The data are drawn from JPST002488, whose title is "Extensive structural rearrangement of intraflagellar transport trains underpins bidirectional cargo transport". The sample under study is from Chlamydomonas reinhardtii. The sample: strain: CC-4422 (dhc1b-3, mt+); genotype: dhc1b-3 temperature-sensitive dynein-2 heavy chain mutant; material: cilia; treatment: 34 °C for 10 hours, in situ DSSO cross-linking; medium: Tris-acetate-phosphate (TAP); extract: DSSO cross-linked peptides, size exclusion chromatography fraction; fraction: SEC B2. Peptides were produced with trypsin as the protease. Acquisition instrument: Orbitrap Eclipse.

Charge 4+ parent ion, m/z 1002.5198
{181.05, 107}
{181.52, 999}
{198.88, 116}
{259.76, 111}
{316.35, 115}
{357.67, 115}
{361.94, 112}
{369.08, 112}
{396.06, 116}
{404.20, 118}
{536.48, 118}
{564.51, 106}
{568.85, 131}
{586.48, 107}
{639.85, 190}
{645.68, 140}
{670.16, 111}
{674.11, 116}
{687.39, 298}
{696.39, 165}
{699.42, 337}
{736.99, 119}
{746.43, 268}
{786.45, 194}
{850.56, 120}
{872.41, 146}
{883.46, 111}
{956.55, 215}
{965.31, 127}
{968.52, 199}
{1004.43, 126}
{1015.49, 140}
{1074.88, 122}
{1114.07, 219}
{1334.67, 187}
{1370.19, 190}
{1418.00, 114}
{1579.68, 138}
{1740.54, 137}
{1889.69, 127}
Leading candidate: RVGGLHQLTATGSLVLTDDYEPNTQAQGQGLSPIQVSR
Confidence: 60%
Neutral mass: 4006.050 Da
Fragment matches:
639.85: b13^2
645.68: b19^3
687.39: b14-18^2
696.39: b14^2
699.42: y6
786.45: y7
956.55: y9
1114.07: b21^2